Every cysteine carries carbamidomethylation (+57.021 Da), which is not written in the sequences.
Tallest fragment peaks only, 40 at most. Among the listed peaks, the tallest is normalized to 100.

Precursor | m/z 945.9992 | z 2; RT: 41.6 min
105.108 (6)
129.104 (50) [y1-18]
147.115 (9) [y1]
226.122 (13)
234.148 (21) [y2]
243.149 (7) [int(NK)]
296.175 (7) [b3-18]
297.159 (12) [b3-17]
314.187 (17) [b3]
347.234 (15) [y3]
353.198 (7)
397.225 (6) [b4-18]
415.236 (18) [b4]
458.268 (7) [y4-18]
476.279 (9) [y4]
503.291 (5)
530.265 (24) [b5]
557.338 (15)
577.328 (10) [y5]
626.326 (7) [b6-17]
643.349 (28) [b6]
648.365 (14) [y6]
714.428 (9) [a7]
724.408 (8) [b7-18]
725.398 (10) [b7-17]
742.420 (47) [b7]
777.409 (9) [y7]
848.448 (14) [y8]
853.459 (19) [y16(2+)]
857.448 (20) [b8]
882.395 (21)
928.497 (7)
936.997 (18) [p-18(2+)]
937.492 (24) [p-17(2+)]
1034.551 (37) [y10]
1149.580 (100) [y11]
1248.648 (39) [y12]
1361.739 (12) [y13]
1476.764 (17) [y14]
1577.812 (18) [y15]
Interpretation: ANKTDLVN[Deamidated]SVAEATELSK
Certainty: 0.99
Mods: deamidation on N8; Monoisotopic mass: 1889.9582 Da; Share of listed intensity explained: 90%; Bond coverage: 15 of 17; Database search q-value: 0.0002; Protein match: HU family DNA-binding protein (hbs, A0A1D2JWY2); Protein positions: 2-19; Precursor neutral mass: 1889.984 Da

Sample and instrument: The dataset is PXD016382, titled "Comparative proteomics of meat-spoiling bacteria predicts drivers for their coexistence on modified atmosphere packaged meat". Recorded for this sample: material: bacterial cells; medium: meat simulation medium; time: exponential growth phase. Digestion protease: trypsin. Acquisition details: instrument Q Exactive HF-X, fragmentation HCD.